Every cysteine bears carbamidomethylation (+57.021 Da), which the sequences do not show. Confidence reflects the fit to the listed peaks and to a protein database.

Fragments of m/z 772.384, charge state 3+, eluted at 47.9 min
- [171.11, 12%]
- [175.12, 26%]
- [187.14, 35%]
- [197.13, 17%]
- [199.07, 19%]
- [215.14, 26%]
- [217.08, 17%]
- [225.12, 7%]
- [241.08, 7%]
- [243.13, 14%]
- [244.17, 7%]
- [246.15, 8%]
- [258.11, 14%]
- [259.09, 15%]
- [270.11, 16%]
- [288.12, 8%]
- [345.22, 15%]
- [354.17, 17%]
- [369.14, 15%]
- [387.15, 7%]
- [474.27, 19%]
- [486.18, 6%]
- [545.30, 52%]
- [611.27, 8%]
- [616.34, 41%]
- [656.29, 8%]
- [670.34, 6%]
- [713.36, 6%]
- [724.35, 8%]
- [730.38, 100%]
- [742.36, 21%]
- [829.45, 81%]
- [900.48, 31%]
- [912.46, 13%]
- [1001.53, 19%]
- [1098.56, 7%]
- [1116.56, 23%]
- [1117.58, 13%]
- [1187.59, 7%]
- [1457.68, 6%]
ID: ELEEQLGIDTADTAVNAAEVAR 99%
Modified residues: none
Calculated monoisotopic mass: 2314.1288 Da
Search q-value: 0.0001
Protein's organism: Toxoplasma gondii
Observed mass: 2314.130 Da
Order not shown by the fragments: E1-L2, E3-L6, G7-I8, D9-T10
Fragment annotation:
y1: 175.12
y2: 246.15
y3: 345.22
y4: 474.27
y5: 545.30
y6: 616.34
y7: 730.38
y8: 829.45
y9: 900.48
y10: 1001.53
y11: 1116.56
y12: 1187.59
b2: 243.13
b6: 742.36
b8: 912.46
y7-NH3: 713.36
y11-H2O: 1098.56
b2-H2O: 225.12
b3-H2O: 354.17
b5-H2O: 611.27
b6-H2O: 724.35
a2: 215.14
LG internal: 171.11
DT-H2O internal: 199.07
DT internal: 217.08
EE-H2O internal: 241.08
EQ internal: 258.11
EE internal: 259.09
DTA-H2O internal: 270.11
DTA internal: 288.12
EEQ-H2O internal: 369.14
EEQ internal: 387.15

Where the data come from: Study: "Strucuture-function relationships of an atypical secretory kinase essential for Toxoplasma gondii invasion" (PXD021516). Taxonomy: Toxoplasma gondii GT1. Enzyme used for proteolysis: trypsin. Instrument: Q Exactive Plus.